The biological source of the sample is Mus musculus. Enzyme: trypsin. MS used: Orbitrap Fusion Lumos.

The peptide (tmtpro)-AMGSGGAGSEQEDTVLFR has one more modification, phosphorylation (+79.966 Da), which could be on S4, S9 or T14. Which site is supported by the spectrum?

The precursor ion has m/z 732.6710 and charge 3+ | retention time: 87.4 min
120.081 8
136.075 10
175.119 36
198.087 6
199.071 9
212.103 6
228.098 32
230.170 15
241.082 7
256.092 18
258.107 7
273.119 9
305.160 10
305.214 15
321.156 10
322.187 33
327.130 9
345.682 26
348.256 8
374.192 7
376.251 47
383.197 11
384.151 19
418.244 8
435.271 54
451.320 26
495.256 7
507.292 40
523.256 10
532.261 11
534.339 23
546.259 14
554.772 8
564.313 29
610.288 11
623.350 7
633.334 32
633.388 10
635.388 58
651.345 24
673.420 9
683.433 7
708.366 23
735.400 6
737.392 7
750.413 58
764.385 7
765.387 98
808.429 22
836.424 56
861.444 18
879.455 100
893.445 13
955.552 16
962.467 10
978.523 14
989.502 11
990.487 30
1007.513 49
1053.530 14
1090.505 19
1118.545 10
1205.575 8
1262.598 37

S9 is the modified position, so the peptide reads (tmtpro)-AMGSGGAGS(ph)EQEDTVLFR. It is S9, and not S4, that fits b4+ at 651.345, b6+ at 765.387 and b7+ at 836.424. y5+ at 635.388, y6+ at 750.413 and y7+ at 879.455 can be matched with the modification on S9, but not with it on T14.

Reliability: almost certain, 99%
Assignments: y1+ (175.119), y2+ (322.187), y3+ (435.271), y4+ (534.339), y5+ (635.388), y6+ (750.413), y7+ (879.455), y8+ (1007.513), b1+ (376.251), b2+ (507.292), b3+ (564.313), b4+ (651.345), b5+ (708.366), b6+ (765.387), b7+ (836.424), b8+ (893.445), y2-NH3+ (305.160), y3-NH3+ (418.244), y7-H2O+ (861.444), y8-H2O+ (989.502), y8-NH3+ (990.487), y8-H2O++ (495.256), y9-H2O+ (1118.545), y10-H3PO4+ (1205.575), y11-H3PO4+ (1262.598), b4-H2O+ (633.334), b9-H3PO4+ (962.467), a1+ (348.256), a4+ (623.350), a6+ (737.392), a7+ (808.429), int(EQ) (258.107), int(SGGA) (273.119), imm. F (120.081), cleaved tag (305.214)